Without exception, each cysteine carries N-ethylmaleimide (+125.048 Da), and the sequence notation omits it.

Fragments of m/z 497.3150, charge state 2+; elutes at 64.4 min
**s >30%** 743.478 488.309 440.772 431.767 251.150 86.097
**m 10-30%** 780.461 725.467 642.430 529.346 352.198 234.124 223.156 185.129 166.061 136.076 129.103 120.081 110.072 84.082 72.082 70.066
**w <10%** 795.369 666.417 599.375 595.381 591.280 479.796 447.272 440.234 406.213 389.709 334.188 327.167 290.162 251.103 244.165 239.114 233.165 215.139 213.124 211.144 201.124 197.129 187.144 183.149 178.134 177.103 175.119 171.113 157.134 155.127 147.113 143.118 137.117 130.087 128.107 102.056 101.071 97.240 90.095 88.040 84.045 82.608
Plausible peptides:
1. LHTLGLLAR (prob. 0.99)
Chemical formula: C45H80N14O11
Calculated monoisotopic mass: 992.6131 Da
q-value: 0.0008
Neutral mass: 992.615 Da
Stretches of unproven order: G5-A8
Peak annotations: 175.12: y1 +R, 529.35: y5, 642.43: y6 +L, 743.48: y7 +T, 440.77: y8^2+ +H, 251.15: b2 +LH, 352.20: b3 +T, 725.47: y7-H2O, 431.77: y8-H2O^2+, 334.19: b3-H2O, 447.27: b4-H2O, 223.16: a2, 488.31: p-H2O^2+, 143.12: LG-CO internal, 157.13: LA-CO internal, 171.11: LG internal, 185.13: LA internal, 187.14: TL-CO internal, 197.13: TL-H2O internal, 215.14: TL internal, 239.11: HT internal, 86.10: imm(L/I), 110.07: imm(H)

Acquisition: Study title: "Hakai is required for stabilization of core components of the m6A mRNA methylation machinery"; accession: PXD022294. Sample from Drosophila melanogaster. Sample conditions: strain: S2R+; material: cells; silac mix: Hakai knockdown (heavy) vs lacZ control knockdown (light), forward. Proteins were proteolysed with trypsin. Mass spectrometer Q Exactive Plus, fragmentation HCD.